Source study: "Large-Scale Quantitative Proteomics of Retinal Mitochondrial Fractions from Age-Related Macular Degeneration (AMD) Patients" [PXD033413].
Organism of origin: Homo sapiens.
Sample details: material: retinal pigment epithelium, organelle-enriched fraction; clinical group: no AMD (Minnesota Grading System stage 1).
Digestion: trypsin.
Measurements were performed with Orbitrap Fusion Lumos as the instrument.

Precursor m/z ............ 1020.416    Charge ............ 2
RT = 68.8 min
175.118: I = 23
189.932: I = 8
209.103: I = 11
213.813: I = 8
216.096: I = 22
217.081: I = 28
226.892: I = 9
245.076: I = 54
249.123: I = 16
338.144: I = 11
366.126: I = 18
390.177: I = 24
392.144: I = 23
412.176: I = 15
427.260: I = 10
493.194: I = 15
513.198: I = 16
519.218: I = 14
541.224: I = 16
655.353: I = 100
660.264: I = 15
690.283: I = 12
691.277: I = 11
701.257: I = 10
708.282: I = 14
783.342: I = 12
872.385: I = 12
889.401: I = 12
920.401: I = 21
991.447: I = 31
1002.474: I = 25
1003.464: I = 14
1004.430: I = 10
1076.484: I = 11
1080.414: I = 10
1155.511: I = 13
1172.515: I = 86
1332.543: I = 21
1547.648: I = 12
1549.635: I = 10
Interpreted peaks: 390.177 y3 +HAY | 519.218 y4 +E | 889.401 y7 +QEI | 1004.430 y8 +D | 1172.515 y10 +PA | 1332.543 y11 +C[Carbamidomethyl] | 1547.648 y13 +NT | 245.076 b2 +DE | 392.144 b3 +F | 493.194 b4 +T | 708.282 b6 +NT | 872.385 y7-NH3 | 217.081 a2 | 209.103 internal HA | 216.096 internal TN | 249.123 internal FT | 338.144 internal EHA | 541.224 internal PADQE
Suggested sequence: DEFTNTC[Carbamidomethyl]PADQEIEHAY - secure, 99%
Molecular formula: C86H122N22O34S
Bond coverage: 9 of 16
Protein's organism: Homo sapiens
Observed mass: 2038.817 Da